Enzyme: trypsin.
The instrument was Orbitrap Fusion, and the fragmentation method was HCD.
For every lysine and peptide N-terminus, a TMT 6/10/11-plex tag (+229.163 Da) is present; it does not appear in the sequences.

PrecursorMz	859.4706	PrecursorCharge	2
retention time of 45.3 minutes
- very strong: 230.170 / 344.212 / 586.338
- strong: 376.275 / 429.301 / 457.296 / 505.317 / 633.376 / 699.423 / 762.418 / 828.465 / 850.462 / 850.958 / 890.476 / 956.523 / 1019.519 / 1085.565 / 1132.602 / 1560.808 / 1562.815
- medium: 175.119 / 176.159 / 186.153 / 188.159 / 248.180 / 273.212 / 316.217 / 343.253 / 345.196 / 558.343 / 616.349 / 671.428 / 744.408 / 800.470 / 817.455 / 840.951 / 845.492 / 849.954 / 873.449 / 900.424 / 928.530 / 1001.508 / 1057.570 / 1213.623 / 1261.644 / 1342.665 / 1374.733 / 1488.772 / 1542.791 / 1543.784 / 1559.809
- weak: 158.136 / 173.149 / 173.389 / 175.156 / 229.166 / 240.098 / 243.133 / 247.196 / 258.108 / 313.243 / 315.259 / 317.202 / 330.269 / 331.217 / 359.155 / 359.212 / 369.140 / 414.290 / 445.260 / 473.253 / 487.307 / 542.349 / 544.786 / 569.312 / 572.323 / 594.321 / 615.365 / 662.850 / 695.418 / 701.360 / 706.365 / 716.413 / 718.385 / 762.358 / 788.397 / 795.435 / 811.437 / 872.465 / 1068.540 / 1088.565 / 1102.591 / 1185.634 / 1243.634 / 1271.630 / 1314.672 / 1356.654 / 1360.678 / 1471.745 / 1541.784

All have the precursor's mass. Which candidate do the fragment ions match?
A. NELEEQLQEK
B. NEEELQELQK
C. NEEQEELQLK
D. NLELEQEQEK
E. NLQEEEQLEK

D = NLELEQEQEK.

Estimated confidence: 0.99
Interpreted peaks: {"376.275": "y1", "505.317": "y2", "633.376": "y3", "762.418": "y4", "890.476": "y5", "1019.519": "y6", "1132.602": "y7", "1261.644": "y8", "1374.733": "y9", "344.212": "b1", "457.296": "b2", "586.338": "b3", "699.423": "b4", "828.465": "b5", "956.523": "b6", "1085.565": "b7", "1213.623": "b8", "1342.665": "b9", "487.307": "y2-H2O", "615.365": "y3-H2O", "616.349": "y3-NH3", "744.408": "y4-H2O", "872.465": "y5-H2O", "873.449": "y5-NH3", "1001.508": "y6-H2O", "1243.634": "y8-H2O", "569.312": "b3-NH3", "811.437": "b5-NH3", "1068.540": "b7-NH3", "316.217": "a1", "429.301": "a2", "558.343": "a3", "671.428": "a4", "800.470": "a5", "928.530": "a6", "1057.570": "a7", "1185.634": "a8", "1314.672": "a9", "850.462": "parent-H2O^2", "850.958": "parent-NH3^2", "240.098": "int(EQ-H2O)", "243.133": "int(LE)", "258.108": "int(EQ)", "230.170": "tag ion"}